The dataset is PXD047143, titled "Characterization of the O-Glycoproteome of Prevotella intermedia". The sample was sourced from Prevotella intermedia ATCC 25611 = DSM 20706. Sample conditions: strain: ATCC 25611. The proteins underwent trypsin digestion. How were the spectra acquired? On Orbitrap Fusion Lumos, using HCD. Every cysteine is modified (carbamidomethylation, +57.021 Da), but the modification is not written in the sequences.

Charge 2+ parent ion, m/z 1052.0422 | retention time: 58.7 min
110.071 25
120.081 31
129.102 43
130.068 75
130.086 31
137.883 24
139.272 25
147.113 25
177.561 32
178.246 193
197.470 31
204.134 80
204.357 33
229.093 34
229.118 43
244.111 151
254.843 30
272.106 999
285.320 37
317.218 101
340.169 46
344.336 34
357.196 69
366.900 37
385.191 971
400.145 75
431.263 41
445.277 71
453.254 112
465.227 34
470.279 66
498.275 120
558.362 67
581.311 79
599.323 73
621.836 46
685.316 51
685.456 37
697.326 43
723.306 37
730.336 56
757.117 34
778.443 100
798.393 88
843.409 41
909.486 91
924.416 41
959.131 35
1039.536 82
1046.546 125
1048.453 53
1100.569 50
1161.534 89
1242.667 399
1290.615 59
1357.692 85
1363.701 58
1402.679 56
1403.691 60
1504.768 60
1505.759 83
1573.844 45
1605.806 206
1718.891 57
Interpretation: (+26.02)-MNLITFDPVHMGYIQLGK - 85%; alternatively something unlisted - 15%
Monoisotopic mass: 2102.0693 Da
Mass error: +0.3 ppm
Backbone bonds with an ion: 14 of 17
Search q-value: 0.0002
Neutral mass: 2102.070 Da
Order taken from the database: M1-N2, P8-V9, G12-Y13
Explained peaks: 110.07 immonium H; 120.08 immonium F; 129.10 y1-H2O; 130.07 a1; 130.09 y1-NH3; 147.11 y1; 204.13 y2; 244.11 a2; 272.11 b2; 317.22 y3; 357.20 a3; 385.19 b3; 445.28 y4; 465.23 int PVHM; 470.28 a4; 498.28 b4; 558.36 y5; 581.31 b5-H2O; 599.32 b5; 621.84 y11(2+); 685.32 int PVHMGY; 778.44 y7; 843.41 b7-H2O; 909.49 y8; 1039.54 b9-H2O; 1046.55 y9; 1242.67 y11; 1357.69 y12; 1504.77 y13; 1505.76 y13+i; 1605.81 y14; 1718.89 y15